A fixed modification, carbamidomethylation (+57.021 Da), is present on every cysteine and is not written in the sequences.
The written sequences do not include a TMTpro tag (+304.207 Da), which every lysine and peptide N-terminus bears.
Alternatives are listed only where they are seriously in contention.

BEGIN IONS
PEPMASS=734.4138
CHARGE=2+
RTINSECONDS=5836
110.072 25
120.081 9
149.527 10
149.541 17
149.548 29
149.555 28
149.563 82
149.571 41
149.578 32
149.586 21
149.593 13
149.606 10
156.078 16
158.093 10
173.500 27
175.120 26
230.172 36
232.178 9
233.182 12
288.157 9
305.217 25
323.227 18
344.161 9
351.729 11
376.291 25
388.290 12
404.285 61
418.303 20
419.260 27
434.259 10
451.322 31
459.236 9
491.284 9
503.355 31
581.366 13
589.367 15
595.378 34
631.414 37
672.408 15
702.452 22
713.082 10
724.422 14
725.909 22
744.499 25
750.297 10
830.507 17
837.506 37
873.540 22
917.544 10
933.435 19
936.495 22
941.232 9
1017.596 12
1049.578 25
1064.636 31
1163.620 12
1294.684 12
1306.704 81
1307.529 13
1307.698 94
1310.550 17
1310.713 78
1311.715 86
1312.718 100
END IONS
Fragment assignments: 175.120 [y1], 936.495 [y8], 1049.578 [y9], 419.260 [b1], 589.367 [b3], 702.452 [b4], 830.507 [b5], 917.544 [b6], 158.093 [y1-NH3], 725.909 [parent-NH3++], 120.081 [F immonium], 305.217 [cleaved tag]
Best match: NLGIQSQFTR
Posterior probability: 0.90
Other possibilities: -
Modifications: only the fixed ones
Elemental formula: C58[13C]7H107N17[15N]2O19
Bonds covered: 7 of 9
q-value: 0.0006
Protein match: Nucleoprotein TPR (Tpr, F6ZDS4)
Protein's organism: Mus musculus
Precursor neutral mass: 1466.813 Da
Residues whose order the peaks leave open: Q7-T9
Further peaks fit a co-eluting peptide: VVQLEGSK, 2+, precursor 734.46. Ions: 451.322 [y1], 503.355 [b2], 595.378 [y3], 631.414 [b3], 724.422 [y4], 744.499 [b4], 837.506 [y5], 873.540 [b5], 1017.596 [b7], 1064.636 [y7]

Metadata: The material is from Mus musculus. Proteins were digested with trypsin. How were the spectra acquired? On Orbitrap Fusion, using HCD.